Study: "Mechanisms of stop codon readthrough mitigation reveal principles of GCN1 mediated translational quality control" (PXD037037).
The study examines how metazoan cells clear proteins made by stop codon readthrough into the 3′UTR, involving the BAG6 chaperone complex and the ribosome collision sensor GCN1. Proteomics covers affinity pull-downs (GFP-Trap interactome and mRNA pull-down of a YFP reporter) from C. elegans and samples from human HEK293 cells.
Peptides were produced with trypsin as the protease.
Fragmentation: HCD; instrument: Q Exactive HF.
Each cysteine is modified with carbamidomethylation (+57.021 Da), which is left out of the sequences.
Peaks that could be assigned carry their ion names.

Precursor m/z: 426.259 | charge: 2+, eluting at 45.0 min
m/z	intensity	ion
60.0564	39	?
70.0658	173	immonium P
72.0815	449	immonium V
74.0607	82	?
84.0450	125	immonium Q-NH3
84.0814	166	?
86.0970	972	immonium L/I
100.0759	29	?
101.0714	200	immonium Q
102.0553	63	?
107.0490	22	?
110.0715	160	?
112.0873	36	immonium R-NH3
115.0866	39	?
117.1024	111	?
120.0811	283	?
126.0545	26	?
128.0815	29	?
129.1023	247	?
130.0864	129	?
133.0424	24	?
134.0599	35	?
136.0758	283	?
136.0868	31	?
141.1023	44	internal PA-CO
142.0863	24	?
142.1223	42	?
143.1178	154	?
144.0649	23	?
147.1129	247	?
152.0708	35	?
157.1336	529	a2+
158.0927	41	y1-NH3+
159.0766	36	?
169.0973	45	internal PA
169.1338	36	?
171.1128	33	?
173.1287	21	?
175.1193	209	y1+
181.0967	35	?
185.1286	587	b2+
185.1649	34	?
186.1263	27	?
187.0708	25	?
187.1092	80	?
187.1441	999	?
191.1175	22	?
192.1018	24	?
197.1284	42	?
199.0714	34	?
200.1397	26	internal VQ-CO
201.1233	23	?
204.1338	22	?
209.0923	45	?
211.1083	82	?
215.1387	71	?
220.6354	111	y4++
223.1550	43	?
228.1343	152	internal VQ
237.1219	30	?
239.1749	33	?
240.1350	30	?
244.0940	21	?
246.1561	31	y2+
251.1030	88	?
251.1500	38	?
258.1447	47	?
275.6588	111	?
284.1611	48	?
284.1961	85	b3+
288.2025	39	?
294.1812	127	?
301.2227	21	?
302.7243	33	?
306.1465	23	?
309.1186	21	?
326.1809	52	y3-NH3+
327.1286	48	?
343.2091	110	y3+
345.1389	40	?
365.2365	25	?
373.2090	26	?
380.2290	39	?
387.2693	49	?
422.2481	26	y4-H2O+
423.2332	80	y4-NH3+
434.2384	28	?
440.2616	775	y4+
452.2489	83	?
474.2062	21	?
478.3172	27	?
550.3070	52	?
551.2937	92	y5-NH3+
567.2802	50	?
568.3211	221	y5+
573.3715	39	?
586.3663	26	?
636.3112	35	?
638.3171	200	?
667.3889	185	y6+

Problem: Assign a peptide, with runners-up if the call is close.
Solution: {"ALVQPPAR": 0.99}